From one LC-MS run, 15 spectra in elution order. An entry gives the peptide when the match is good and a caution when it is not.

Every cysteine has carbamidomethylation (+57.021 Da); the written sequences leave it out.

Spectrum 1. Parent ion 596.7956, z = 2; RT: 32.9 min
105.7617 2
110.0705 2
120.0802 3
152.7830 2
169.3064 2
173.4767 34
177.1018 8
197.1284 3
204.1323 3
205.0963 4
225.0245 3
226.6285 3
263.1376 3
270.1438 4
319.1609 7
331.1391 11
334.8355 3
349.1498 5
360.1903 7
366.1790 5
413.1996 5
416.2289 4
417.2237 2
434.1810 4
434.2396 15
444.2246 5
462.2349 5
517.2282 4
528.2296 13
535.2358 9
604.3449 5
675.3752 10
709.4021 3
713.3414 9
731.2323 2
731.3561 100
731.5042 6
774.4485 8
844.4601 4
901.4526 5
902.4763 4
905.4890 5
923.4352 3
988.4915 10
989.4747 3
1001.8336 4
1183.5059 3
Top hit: GFSGIPVTDN[Deamidated]GK
Chance of being right: 0.98
Not ruled out: nothing close
Peaks accounted for: 120.08 is immonium F | 177.10 is a2 | 197.13 is int(PV) | 204.13 is y2 | 205.10 is b2 | 319.16 is y3 | 331.14 is b4-H2O | 349.15 is b4 | 366.18 is y7²⁺ | 413.20 is int(PVTD) | 434.18 is y4 | 434.24 is a5 | 444.22 is b5-H2O | 462.23 is b5 | 517.23 is y5-H2O | 528.23 is int(PVTDN[Deamidated]) | 535.24 is y5 | 713.34 is y7-H2O | 731.36 is y7 | 901.45 is y9 | 988.49 is y10

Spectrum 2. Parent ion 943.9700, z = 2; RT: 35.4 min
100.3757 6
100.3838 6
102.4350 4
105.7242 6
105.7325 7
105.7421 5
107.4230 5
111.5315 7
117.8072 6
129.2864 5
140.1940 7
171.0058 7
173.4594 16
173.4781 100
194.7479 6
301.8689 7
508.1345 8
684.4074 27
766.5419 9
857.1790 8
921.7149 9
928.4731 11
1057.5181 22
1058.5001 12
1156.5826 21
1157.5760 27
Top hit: NLTESSVVEEDPQLQAK
Chance of being right: 0.90
Not ruled out: nothing close
Peaks accounted for: 684.41 is y6 | 928.47 is y8 | 1057.52 is y9 | 1156.58 is y10 | 1157.58 is y10 13C

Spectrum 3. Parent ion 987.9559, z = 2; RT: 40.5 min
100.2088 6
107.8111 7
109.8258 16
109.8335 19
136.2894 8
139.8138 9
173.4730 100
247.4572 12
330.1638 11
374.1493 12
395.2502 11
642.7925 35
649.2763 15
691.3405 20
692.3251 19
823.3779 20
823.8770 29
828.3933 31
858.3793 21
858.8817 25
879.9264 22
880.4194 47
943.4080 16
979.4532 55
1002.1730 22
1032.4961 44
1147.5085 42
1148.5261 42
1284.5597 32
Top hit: TDIFDVHN[Deamidated]GVQVSEEER
Chance of being right: 0.90
Not ruled out: nothing close
Peaks accounted for: 330.16 is b3 | 642.79 is y11²⁺ | 649.28 is y5 | 691.34 is b6 | 692.33 is y12²⁺ | 823.38 is y14²⁺ | 823.88 is y14²⁺ 13C | 828.39 is b7 | 858.38 is y7-H2O | 879.93 is y15²⁺ | 943.41 is b8 | 979.45 is parent-NH3²⁺ | 1032.50 is y9 | 1147.51 is y10 | 1284.56 is y11

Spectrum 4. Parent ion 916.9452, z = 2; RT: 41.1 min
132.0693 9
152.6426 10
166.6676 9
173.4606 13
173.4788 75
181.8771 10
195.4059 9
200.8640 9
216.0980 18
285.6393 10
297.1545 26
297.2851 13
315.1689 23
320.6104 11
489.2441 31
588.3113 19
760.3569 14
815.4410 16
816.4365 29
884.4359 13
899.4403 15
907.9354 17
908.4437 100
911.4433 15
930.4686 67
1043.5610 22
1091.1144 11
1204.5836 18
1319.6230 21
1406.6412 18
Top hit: QSVLSDCLN[Deamidated]NIVNAER
Chance of being right: 0.85
Not ruled out: QSVLSDCLNN[Deamidated]IVNAER (0.05)
Positional isomers that this scan does not fully resolve.
Peaks accounted for (best match): 216.10 is b2 | 297.15 is b3-H2O | 315.17 is b3 | 489.24 is y4 | 588.31 is y5 | 815.44 is y7 | 907.94 is parent-H2O²⁺ | 908.44 is parent-NH3²⁺ | 930.47 is y8 | 1043.56 is y9

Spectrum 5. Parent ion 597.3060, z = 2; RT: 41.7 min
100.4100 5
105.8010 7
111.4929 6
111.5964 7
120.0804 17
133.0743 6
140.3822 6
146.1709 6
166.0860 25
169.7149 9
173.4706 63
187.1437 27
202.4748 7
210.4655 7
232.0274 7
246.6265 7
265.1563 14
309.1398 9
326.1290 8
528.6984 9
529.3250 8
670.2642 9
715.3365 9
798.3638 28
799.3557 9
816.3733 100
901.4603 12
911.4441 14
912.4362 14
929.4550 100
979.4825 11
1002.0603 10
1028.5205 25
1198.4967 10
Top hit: KIEDDNTLVF
Chance of being right: 0.80
Not ruled out: nothing close
Peaks accounted for: 120.08 is immonium F | 166.09 is y1 | 265.16 is y2 | 715.34 is b6 | 798.36 is b7-H2O | 799.36 is b7-NH3 | 816.37 is b7 | 901.46 is a8 | 911.44 is b8-H2O | 912.44 is b8-NH3 | 929.46 is b8 | 1028.52 is b9

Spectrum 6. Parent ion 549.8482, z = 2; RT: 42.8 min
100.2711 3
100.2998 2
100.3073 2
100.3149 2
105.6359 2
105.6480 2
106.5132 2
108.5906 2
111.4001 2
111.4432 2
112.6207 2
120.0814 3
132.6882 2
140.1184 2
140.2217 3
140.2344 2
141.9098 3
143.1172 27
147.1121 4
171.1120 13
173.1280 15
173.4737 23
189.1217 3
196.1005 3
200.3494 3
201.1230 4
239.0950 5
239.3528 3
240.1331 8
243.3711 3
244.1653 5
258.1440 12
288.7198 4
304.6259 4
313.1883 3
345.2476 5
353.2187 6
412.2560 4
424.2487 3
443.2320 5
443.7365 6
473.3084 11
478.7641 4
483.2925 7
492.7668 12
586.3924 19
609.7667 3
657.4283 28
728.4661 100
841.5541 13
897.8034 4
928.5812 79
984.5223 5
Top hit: AVSIAALQVVK
Chance of being right: 0.99
Not ruled out: nothing close
Peaks accounted for: 143.12 is a2 | 147.11 is y1 | 171.11 is b2 | 173.13 is int(SI-CO) | 201.12 is int(SI) | 240.13 is b3-H2O | 258.14 is b3 | 313.19 is int(ALQ) | 345.25 is y3 | 353.22 is b4-H2O | 412.26 is int(ALQV) | 424.25 is b5-H2O | 473.31 is y4 | 586.39 is y5 | 657.43 is y6 | 728.47 is y7 | 841.55 is y8 | 928.58 is y9

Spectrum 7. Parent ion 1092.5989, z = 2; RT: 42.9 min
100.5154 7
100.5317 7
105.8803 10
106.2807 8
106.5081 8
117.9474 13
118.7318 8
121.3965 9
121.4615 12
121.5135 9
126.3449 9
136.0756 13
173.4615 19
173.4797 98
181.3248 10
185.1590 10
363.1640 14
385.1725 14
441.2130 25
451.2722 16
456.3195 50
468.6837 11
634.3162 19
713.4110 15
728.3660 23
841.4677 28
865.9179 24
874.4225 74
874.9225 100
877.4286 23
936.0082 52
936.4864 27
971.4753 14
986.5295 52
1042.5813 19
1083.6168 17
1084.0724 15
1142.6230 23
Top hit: IVTHGGYLTTVTEVQEPLVK
Chance of being right: 0.90
Not ruled out: nothing close
Peaks accounted for: 136.08 is immonium Y | 451.27 is b4 | 456.32 is y4 | 713.41 is y6 | 728.37 is b7 | 841.47 is b8 | 936.01 is y17²⁺ | 986.53 is y18²⁺ | 1042.58 is y9 | 1084.07 is parent-NH3²⁺ | 1142.62 is b11

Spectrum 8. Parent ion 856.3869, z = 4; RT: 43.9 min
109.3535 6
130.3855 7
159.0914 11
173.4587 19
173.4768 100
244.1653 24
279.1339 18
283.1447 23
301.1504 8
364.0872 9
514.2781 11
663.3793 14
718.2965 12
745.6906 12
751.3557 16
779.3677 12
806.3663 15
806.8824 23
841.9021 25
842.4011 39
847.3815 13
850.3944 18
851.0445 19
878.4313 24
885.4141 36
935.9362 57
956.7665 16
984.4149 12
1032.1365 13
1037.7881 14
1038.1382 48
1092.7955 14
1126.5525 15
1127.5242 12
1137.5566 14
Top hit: FYDETGEHAVSESVTSADVDEVTDHAASEVPK picked at isotope +1
Chance of being right: 0.60
Not ruled out: nothing close
Peaks accounted for: 244.17 is y2 | 283.14 is a2 | 806.37 is y15²⁺ | 841.90 is y16²⁺ | 842.40 is y16²⁺ 13C | 885.41 is y17²⁺ | 935.94 is y18²⁺ | 1037.79 is y30³⁺

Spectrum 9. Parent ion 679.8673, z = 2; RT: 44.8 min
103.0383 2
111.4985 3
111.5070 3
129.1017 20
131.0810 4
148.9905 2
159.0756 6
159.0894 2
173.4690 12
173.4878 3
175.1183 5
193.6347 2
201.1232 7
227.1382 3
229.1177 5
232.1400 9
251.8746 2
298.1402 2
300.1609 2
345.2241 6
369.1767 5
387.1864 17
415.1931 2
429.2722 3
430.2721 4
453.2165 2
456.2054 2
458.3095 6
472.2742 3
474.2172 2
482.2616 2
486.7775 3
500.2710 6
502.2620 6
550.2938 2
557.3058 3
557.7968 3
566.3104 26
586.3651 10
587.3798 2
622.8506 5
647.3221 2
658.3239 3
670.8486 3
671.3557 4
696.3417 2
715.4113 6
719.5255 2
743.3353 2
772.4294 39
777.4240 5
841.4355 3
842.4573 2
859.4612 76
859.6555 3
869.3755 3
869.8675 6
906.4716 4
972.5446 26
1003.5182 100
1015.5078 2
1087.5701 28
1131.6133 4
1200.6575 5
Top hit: SALDLSGEQLLGR
Chance of being right: 0.99
Not ruled out: nothing close
Peaks accounted for: 131.08 is a2 | 159.08 is b2 | 175.12 is y1 | 201.12 is int(LS) | 229.12 is int(LD) | 232.14 is y2 | 345.22 is y3 | 369.18 is b4-H2O | 387.19 is b4 | 458.31 is y4 | 472.27 is a5 | 482.26 is b5-H2O | 486.78 is y9²⁺ | 500.27 is b5 | 586.37 is y5 | 671.36 is parent-NH3²⁺ | 715.41 is y6 | 772.43 is y7 | 859.46 is y8 | 972.54 is y9 | 1087.57 is y10 | 1200.66 is y11

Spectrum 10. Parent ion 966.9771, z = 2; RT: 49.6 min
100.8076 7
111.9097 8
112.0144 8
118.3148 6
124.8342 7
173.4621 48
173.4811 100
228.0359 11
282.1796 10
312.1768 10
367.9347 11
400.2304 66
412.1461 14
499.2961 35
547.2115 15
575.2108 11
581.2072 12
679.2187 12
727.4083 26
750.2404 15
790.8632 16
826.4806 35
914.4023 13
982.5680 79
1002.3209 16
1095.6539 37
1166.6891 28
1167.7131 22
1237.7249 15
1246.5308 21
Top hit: YN[Deamidated]GMNDAALGVVEVVPGAR
Chance of being right: 0.80
Not ruled out: YNGMN[Deamidated]DAALGVVEVVPGAR (0.10)
Peaks accounted for (best match): 400.23 is y4 | 499.30 is y5 | 581.21 is b5 | 727.41 is y7 | 750.24 is b7-NH3 | 826.48 is y8 | 982.57 is y10 | 1095.65 is y11 | 1166.69 is y12 | 1237.72 is y13

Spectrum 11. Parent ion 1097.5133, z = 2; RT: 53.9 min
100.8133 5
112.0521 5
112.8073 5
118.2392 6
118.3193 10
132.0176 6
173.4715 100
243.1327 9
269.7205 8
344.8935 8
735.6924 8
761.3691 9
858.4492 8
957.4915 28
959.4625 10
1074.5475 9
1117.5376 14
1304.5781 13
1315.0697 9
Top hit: IEGVQSFEWCPVDDVVADK picked at isotope +1
Chance of being right: 0.60
Not ruled out: nothing close
Peaks accounted for: 243.13 is b2 | 761.37 is b7 | 957.49 is y9 | 1117.54 is y10

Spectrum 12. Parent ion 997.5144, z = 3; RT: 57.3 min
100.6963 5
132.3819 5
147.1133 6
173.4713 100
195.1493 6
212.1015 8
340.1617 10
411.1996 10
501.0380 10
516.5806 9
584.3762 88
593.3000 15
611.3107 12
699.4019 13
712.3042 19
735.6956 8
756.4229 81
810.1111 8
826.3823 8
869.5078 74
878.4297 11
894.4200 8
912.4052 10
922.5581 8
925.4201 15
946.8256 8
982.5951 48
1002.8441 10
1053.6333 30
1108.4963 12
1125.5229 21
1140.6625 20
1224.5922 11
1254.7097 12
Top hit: SLPNQAWDNVVQQAGQNSAILGDPQIVK
Chance of being right: 0.90
Not ruled out: nothing close
Peaks accounted for: 147.11 is y1 | 212.10 is int(PN) | 340.16 is int(PNQ) | 411.20 is int(PNQA) | 584.38 is y5 | 593.30 is b6-H2O | 611.31 is b6 | 699.40 is y6 | 712.30 is int(PNQAWD) | 756.42 is y7 | 869.51 is y8 | 894.42 is b8-H2O | 912.41 is b8 | 982.60 is y9 | 1053.63 is y10 | 1108.50 is b10-NH3 | 1125.52 is b10 | 1140.66 is y11 | 1224.59 is b11 | 1254.71 is y12

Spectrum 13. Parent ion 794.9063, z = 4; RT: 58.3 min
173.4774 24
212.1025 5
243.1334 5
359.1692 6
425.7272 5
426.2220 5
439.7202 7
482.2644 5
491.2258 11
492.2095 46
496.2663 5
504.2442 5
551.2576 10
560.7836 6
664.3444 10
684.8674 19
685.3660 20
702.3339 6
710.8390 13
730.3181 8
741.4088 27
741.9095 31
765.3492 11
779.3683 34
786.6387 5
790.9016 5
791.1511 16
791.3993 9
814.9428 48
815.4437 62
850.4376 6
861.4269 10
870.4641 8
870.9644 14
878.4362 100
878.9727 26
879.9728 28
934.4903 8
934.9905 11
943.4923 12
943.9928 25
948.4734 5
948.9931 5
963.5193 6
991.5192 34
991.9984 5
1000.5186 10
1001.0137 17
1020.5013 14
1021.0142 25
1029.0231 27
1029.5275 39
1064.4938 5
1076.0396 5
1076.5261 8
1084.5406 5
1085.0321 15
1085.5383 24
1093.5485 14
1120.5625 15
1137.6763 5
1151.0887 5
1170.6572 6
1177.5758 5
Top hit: unidentified

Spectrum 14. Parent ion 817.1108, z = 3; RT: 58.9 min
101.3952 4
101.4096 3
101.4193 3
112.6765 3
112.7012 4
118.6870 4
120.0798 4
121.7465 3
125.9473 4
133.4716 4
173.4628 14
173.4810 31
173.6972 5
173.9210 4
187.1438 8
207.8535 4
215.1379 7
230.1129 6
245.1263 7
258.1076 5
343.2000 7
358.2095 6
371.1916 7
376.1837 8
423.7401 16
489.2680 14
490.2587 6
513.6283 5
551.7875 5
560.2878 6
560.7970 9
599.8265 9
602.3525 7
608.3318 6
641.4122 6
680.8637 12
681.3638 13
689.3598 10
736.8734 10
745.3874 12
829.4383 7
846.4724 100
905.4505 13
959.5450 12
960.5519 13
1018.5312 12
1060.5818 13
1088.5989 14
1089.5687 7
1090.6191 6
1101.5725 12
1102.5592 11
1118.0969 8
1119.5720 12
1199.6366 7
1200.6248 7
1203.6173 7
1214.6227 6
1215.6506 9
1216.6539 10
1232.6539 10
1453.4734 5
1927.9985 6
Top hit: LTDPNNHLLTIQELPFIINDK picked at isotope +1
Chance of being right: 0.99
Not ruled out: nothing close
Peaks accounted for: 120.08 is immonium F | 187.14 is a2 | 215.14 is b2 | 230.11 is int(QE-CO) | 245.13 is int(PF) | 258.11 is int(QE) | 343.20 is int(TIQ) | 358.21 is int(LPF) | 371.19 is int(IQE) | 376.18 is y3 | 423.74 is y7²⁺ | 489.27 is y4 | 551.79 is b10-NH3²⁺ | 560.29 is b10²⁺ | 599.83 is y10-H2O²⁺ | 602.35 is y5 | 608.33 is b11-NH3²⁺ | 680.86 is b12²⁺ | 681.36 is b12²⁺ 13C | 736.87 is b13-NH3²⁺ | 745.39 is b13²⁺ | 829.44 is y7-NH3 | 846.47 is y7 | 905.45 is b8 | 959.55 is y8 | 960.55 is y8 13C | 1018.53 is b9 | 1088.60 is y9 | 1101.57 is b10-H2O | 1102.56 is b10-NH3 | 1119.57 is b10 | 1199.64 is y10-NH3 | 1215.65 is b11-NH3 | 1216.65 is y10 | 1232.65 is b11

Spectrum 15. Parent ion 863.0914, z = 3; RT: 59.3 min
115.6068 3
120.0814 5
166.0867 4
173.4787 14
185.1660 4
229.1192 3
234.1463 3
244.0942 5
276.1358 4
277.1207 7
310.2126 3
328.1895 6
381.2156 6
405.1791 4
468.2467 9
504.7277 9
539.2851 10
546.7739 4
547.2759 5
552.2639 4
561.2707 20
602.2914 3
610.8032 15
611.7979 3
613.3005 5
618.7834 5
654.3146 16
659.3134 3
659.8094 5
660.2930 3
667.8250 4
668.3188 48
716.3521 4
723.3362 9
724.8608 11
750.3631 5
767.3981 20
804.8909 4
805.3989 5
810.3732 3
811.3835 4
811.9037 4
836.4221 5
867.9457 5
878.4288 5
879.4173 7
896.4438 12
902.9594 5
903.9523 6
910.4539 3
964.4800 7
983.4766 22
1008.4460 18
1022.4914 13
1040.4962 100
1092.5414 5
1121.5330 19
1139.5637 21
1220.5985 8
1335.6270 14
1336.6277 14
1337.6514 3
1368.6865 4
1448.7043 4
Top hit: N[Deamidated]QQQIHEELVDLVGSELDASFSK
Chance of being right: 0.85
Not ruled out: NQ[Deamidated]QQIHEELVDLVGSELDASFSK (0.10)
Positional isomers that this scan does not fully resolve.
Peaks accounted for (best match): 120.08 is immonium F | 229.12 is int(DL) | 234.15 is y2 | 244.09 is b2 | 328.19 is int(LVD) | 381.22 is y3 | 468.25 is y4 | 504.73 is b8²⁺ | 539.29 is y5 | 552.26 is b9-H2O²⁺ | 561.27 is b9²⁺ | 602.29 is b10-NH3²⁺ | 610.80 is b10²⁺ | 613.30 is b5 | 654.31 is y6 | 659.31 is b11-H2O²⁺ | 659.81 is b11-NH3²⁺ | 668.32 is b11²⁺ | 716.35 is b12-NH3²⁺ | 724.86 is b12²⁺ | 750.36 is b6 | 767.40 is y7 | 878.43 is y8-H2O | 879.42 is y8-NH3 | 896.44 is y8 | 910.45 is y17-H2O²⁺ | 983.48 is y9 | 1008.45 is b8 | 1022.49 is y10-H2O | 1040.50 is y10 | 1121.53 is b9 | 1139.56 is y11 | 1220.60 is b10 | 1335.63 is b11 | 1336.63 is b11 13C | 1448.70 is b12

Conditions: Organism: Schizosaccharomyces japonicus. Experimental condition: material: vegetative cells; genotype: Pab2-TurboID fusion; treatment: bait: Pab2-TurboID proximity labeling; extract: streptavidin enrichment of biotinylated proteins. Protease: trypsin. Instrument: Orbitrap Fusion (fragmentation by HCD).